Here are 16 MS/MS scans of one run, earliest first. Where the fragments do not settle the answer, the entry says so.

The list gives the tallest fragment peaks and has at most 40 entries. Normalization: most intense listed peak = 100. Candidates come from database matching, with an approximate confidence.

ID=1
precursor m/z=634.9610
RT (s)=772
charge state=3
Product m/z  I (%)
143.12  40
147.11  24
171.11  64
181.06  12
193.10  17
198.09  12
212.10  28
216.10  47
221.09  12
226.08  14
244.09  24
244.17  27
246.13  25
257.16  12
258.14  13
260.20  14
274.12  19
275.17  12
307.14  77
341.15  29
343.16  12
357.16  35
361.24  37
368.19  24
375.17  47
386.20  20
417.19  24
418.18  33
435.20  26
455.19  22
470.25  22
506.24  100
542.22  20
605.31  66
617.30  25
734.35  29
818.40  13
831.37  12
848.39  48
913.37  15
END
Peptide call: VASQPNENSQNEVAQC[Carbamidomethyl]K
Est. probability: 99%
Lower-ranked matches: none close
Peak annotations:
506.24,y4
307.14,y2
605.31,y5
171.11,b2
848.39,y7
216.10,SQ internal
143.12,a2
418.18,y3-NH3
341.15,PNE internal
734.35,y6
212.10,PN internal
435.20,y3
147.11,y1
417.19,y3-H2O
244.09,NE internal
368.19,b4-H2O
455.19,PNEN internal
386.20,b4
542.22,PNENS internal
226.08,NE-H2O internal
258.14,b3
831.37,y7-NH3
198.09,SQ-H2O internal
343.16,NEV internal

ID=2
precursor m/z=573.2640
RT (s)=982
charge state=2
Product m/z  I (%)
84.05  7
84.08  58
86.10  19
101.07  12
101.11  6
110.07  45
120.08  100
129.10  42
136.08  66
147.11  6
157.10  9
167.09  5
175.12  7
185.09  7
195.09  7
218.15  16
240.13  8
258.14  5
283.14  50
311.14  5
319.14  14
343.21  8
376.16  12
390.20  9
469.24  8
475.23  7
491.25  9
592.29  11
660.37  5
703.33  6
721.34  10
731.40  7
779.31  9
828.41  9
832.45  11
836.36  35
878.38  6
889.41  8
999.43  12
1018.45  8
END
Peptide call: QPGSGGANSGDAK
Est. probability: 90%
Lower-ranked matches: none close
Peak annotations:
84.08,immonium K-NH3
283.14,b3
129.10,y1-H2O
218.15,y2
999.43,b12
101.07,a1
390.20,y4
84.05,immonium Q-NH3
147.11,y1
101.11,immonium K

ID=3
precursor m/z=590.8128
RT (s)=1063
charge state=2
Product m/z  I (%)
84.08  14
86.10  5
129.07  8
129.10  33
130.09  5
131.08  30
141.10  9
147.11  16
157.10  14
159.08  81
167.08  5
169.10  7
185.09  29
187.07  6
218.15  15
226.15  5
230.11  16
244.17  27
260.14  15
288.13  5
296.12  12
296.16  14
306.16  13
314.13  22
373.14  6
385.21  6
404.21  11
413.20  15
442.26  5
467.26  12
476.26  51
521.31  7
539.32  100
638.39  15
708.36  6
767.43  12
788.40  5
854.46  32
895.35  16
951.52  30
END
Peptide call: SAAPSEVPPTPK
Est. probability: 99%
Lower-ranked matches: none close
Peak annotations:
539.32,y5
159.08,b2
476.26,y9(2+)
129.10,y1-H2O
854.46,y8
131.08,a2
951.52,y9
185.09,PS internal
244.17,y2
314.13,PSE internal
230.11,b3
147.11,y1
413.20,PSEV internal
638.39,y6
296.16,PPT internal
84.08,immonium K-NH3
157.10,PS-CO internal
467.26,y9-H2O(2+)
296.12,PSE-H2O internal
767.43,y7
141.10,AP-CO internal
169.10,AP internal
521.31,y5-H2O
167.08,PS-H2O internal
226.15,y2-H2O
442.26,y4
130.09,y1-NH3

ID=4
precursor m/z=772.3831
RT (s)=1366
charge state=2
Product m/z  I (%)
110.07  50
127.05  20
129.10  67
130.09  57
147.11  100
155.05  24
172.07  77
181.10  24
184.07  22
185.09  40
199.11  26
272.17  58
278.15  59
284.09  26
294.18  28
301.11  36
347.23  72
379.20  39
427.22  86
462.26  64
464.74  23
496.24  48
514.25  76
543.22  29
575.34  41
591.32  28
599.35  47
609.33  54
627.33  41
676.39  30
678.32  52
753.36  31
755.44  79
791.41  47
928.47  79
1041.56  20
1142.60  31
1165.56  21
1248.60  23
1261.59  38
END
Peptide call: GNETTLHINNATMK
Est. probability: 99%
Lower-ranked matches: none close
Peak annotations:
147.11,y1
928.47,y8
172.07,b2
129.10,y1-H2O
278.15,y2
130.09,y1-NH3
678.32,y6
110.07,immonium H
791.41,y7
379.20,y3
301.11,b3
1142.60,y10
753.36,b7
284.09,b3-NH3
155.05,b2-NH3
464.74,y8(2+)
1248.60,b12-H2O
1165.56,b11
1041.56,y9

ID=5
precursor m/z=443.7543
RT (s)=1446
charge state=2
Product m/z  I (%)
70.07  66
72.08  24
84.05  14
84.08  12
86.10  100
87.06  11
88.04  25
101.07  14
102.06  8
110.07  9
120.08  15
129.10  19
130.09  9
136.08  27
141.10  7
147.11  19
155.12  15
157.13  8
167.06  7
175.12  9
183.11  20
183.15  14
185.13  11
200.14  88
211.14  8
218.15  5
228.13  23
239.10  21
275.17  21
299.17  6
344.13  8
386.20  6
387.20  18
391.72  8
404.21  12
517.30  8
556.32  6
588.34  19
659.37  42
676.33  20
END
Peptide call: NLAALEGAK
Est. probability: 99%
Lower-ranked matches: none close
Peak annotations:
86.10,immonium L/I
200.14,a2
659.37,y7
228.13,b2
275.17,y3
147.11,y1
588.34,y6
129.10,y1-H2O
84.05,immonium E-H2O
84.08,immonium K-NH3
404.21,y4
87.06,a1
185.13,LA internal
130.09,y1-NH3
517.30,y5
102.06,immonium E
157.13,LA-CO internal
386.20,y4-H2O
299.17,b3
218.15,y2

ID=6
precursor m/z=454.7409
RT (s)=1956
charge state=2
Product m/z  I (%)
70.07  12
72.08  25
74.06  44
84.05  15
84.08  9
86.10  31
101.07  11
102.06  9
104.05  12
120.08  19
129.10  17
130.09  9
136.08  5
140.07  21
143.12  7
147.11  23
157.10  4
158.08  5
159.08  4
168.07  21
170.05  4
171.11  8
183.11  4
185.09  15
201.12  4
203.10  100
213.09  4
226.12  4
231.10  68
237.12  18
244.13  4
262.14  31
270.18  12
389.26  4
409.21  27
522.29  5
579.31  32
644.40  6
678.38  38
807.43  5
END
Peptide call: TEVGLFDK
Est. probability: 99%
Lower-ranked matches: none close
Peak annotations:
203.10,a2
231.10,b2
74.06,a1
678.38,y6
579.31,y5
262.14,y2
86.10,immonium L/I
409.21,y3
72.08,immonium V
147.11,y1
120.08,immonium F
129.10,y1-H2O
84.05,immonium E-H2O
270.18,VGL internal
130.09,y1-NH3
102.06,immonium E
84.08,immonium K-NH3
171.11,GL internal
143.12,GL-CO internal
807.43,y7
522.29,y4
213.09,b2-H2O
157.10,VG internal
244.13,y2-H2O

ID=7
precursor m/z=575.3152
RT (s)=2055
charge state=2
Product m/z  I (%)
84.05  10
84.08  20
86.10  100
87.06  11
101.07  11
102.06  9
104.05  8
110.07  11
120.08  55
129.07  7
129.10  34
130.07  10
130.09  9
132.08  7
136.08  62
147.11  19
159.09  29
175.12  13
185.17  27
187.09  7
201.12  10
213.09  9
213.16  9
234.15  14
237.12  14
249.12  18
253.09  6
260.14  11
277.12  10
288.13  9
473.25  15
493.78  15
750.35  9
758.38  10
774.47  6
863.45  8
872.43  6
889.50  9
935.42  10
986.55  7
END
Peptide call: YPDTNLIVSK
Est. probability: 99%
Lower-ranked matches: none close
Peak annotations:
86.10,immonium L/I
136.08,immonium Y
129.10,y1-H2O
84.08,immonium K-NH3
147.11,y1
493.78,y9(2+)
234.15,y2
87.06,immonium N
889.50,y8
130.09,y1-NH3
986.55,y9
774.47,y7

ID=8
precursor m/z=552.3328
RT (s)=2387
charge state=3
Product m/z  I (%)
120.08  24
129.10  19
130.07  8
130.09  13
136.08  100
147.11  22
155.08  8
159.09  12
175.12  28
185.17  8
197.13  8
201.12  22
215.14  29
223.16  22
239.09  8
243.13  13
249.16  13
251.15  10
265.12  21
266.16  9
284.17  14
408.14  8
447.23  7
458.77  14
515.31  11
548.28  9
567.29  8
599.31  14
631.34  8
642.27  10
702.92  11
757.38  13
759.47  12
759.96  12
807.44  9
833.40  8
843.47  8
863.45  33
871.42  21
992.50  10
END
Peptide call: HIVRPLEALLTQHK
Est. probability: 90%
Lower-ranked matches: none close
Peak annotations:
147.11,y1
223.16,a2
129.10,y1-H2O
458.77,b8(2+)
284.17,y2
130.09,y1-NH3
759.96,y13(2+) isotope
759.47,y13(2+)
515.31,b9(2+)
702.92,y12(2+)
251.15,b2
266.16,y2-H2O

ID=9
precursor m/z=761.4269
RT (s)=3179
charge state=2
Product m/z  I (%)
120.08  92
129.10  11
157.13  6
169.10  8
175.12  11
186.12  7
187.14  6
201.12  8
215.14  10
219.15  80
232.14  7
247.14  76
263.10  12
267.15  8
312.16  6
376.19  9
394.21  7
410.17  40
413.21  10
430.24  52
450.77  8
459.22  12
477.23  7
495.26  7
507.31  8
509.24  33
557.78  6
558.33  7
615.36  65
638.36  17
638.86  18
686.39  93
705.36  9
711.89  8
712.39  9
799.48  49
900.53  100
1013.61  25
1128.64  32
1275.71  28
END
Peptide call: VFFDITIAGKPTGR
Est. probability: 99%
Lower-ranked matches: none close
Peak annotations:
900.53,y9
686.39,y7
120.08,immonium F
219.15,a2
247.14,b2
615.36,y6
430.24,y4
799.48,y8
410.17,FFD internal
509.24,b4
1128.64,y11
1275.71,y12
1013.61,y10
638.86,y12(2+) isotope
638.36,y12(2+)
263.10,FD internal
175.12,y1
413.21,y4-NH3
215.14,IT internal
376.19,FDI internal
705.36,b6-H2O
712.39,y13(2+) isotope
711.89,y13(2+)
450.77,y9(2+)
507.31,y10(2+)
186.12,GK internal
394.21,b3
232.14,y2
558.33,y5
477.23,FDIT internal
187.14,IT-CO internal

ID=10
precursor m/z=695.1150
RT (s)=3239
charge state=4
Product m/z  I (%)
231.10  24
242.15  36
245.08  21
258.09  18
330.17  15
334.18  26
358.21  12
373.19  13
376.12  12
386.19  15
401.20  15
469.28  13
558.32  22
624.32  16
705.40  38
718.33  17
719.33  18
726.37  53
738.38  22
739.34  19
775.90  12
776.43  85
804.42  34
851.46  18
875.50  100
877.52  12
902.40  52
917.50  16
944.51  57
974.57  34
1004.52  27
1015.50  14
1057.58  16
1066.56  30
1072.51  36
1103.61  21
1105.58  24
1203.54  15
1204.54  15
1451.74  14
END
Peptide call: LQVQIGTEC[Carbamidomethyl]VVVPC[Carbamidomethyl]KPDDTIHAVAK
Est. probability: 60%
Lower-ranked matches: another sequence or form [40%]
Peak annotations:
726.37,y13(2+)
242.15,b2
1066.56,y10
851.46,b8-H2O
1451.74,y13
469.28,b4
775.90,y14(2+)
Likely also present: LATEVVAFSLGGPK (2+, m/z 694.89): y4 358.21, y7 705.40, y8 776.43, y9 875.50, y10 974.57, y11 1103.61

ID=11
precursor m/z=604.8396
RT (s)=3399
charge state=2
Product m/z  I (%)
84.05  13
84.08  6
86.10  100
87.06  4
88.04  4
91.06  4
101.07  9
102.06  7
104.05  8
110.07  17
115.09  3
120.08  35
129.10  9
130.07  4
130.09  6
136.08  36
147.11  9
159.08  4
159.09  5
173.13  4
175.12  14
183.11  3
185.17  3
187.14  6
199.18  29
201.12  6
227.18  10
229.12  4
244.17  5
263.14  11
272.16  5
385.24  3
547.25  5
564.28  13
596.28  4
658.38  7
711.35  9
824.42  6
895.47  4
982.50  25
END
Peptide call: LISALFPYER
Est. probability: 99%
Lower-ranked matches: none close
Peak annotations:
86.10,immonium L/I
136.08,immonium Y
120.08,immonium F
199.18,a2
982.50,y8
175.12,y1
564.28,y4
84.05,immonium E-H2O
227.18,b2
711.35,y5
102.06,immonium E
201.12,IS internal
272.16,ISA internal
547.25,y4-NH3
895.47,y7
159.08,SA internal
173.13,IS-CO internal
183.11,IS-H2O internal
385.24,b4

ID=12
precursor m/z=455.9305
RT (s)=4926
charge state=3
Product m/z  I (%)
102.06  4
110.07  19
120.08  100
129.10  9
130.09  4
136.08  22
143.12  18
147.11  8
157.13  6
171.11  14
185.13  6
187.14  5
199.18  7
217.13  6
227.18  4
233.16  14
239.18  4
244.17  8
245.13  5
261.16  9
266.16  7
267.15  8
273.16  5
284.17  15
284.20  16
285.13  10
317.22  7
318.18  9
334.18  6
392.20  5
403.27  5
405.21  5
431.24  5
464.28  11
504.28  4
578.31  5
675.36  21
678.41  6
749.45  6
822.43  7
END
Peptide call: LGILFFPFFHK
Est. probability: 99%
Lower-ranked matches: none close
Peak annotations:
120.08,immonium F
675.36,y5
110.07,immonium H
143.12,a2
284.20,b3
284.17,y2
233.16,LF-CO internal
171.11,b2
285.13,FH internal
129.10,y1-H2O
261.16,LF internal
147.11,y1
267.15,y2-NH3
266.16,y2-H2O
822.43,y6
199.18,IL-CO internal
217.13,FP-CO internal
431.24,y3
392.20,FFP internal
578.31,y4
245.13,FP internal
227.18,IL internal
130.09,y1-NH3

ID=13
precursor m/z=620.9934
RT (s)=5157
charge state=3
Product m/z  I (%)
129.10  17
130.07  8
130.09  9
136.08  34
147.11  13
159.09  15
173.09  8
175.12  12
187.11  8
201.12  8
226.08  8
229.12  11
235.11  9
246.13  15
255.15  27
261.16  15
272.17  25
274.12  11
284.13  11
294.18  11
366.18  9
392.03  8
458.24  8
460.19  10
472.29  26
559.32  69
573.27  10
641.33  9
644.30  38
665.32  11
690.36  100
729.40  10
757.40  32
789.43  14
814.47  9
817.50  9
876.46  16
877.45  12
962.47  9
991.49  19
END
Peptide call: C[Carbamidomethyl]LGELALLDSVMSTVPR
Est. probability: 99%
Lower-ranked matches: none close
Peak annotations:
690.36,y6
559.32,y5
644.30,b6
757.40,b7
255.15,y2-NH3
472.29,y4
272.17,y2
991.49,y9
876.46,y8
246.13,a2
789.43,y7
175.12,y1
274.12,b2
229.12,LD internal
729.40,a7
573.27,b5
460.19,b4
201.12,TV internal
187.11,SV internal

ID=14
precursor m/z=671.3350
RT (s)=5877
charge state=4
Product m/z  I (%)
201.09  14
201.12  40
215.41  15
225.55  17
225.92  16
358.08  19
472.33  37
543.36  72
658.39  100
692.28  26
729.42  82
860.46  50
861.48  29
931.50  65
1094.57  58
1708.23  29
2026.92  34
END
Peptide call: LSLADAGDGLEDANFVYAMADAAILR
Est. probability: 90%
Lower-ranked matches: none close
Peak annotations:
658.39,y6
729.42,y7
543.36,y5
931.50,y9
1094.57,y10
860.46,y8
201.12,b2
472.33,y4

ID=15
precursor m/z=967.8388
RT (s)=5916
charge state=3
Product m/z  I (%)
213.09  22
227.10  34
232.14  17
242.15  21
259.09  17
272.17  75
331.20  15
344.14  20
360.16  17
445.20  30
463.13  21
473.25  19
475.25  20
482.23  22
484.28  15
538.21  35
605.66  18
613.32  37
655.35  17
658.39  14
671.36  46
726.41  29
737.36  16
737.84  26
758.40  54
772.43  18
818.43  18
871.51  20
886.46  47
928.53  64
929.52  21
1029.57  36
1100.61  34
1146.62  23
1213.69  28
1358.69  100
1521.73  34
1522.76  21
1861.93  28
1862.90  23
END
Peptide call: EEIAGLIPAFPEIYPDFLQSPVWNR
Est. probability: 90%
Lower-ranked matches: none close
Peak annotations:
1358.69,y11
758.40,y6
886.46,y7
671.36,y5
613.32,b6
726.41,b7
1146.62,y9
482.23,b5-H2O
475.25,y3
655.35,PAFPEI internal
259.09,b2
360.16,PDF internal

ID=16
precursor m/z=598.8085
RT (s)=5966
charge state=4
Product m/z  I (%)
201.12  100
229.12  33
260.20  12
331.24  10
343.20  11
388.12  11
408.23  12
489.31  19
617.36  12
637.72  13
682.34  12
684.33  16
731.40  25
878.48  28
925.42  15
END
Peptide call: DLLATMHQIENTFFNQASAIK
Est. probability: 90%
Lower-ranked matches: none close
Peak annotations:
201.12,a2
229.12,b2
878.48,y8
731.40,y7
489.31,y5
684.33,b12(2+)
617.36,y6
260.20,y2
331.24,y3

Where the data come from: The protease here was trypsin. For these spectra the fragmentation method was HCD.